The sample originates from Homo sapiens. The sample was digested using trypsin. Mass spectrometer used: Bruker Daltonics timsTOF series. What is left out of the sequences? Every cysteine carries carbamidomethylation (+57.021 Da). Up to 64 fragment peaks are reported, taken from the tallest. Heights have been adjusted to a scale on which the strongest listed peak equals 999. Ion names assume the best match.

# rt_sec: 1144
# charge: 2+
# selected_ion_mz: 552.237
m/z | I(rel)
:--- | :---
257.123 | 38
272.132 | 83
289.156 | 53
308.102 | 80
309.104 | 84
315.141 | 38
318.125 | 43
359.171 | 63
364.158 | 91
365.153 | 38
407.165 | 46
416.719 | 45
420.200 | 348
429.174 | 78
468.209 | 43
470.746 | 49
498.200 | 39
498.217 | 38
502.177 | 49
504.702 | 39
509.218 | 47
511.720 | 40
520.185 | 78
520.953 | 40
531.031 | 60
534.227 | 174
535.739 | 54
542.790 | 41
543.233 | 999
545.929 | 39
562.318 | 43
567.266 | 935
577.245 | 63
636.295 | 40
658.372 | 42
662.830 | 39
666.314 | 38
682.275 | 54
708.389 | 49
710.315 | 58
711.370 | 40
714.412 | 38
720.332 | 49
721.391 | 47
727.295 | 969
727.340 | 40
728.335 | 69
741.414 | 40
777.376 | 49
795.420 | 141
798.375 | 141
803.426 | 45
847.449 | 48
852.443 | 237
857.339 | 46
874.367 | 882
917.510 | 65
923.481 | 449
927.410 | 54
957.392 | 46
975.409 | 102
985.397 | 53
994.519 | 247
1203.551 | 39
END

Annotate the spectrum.
ion	m/z
y(2)-17	272.132
y(2)	289.156
internal FC	308.102
b(3)-18	359.171
y(3)	420.200
y(6)-17^2+	429.174
b(4)-17	520.185
parent-18^2+	543.233
y(4)	567.266
y(5)	727.295
y(6)-17	857.339
y(6)	874.367
y(7)-18	957.392
y(7)	975.409

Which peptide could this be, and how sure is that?
QTFCFMNR (firm)

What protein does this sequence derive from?
Actin filament-associated protein 1 (AFAP1, Q8N556), residues 468 to 475.

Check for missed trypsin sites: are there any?
No missed cleavages.

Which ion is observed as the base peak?
m/z 543.233 is due to parent-18^2+, that is, the whole peptide after loss of water.

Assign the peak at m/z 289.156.
At m/z 289.156: y(2), corresponding to the last 2 residues (NR), charge 1+.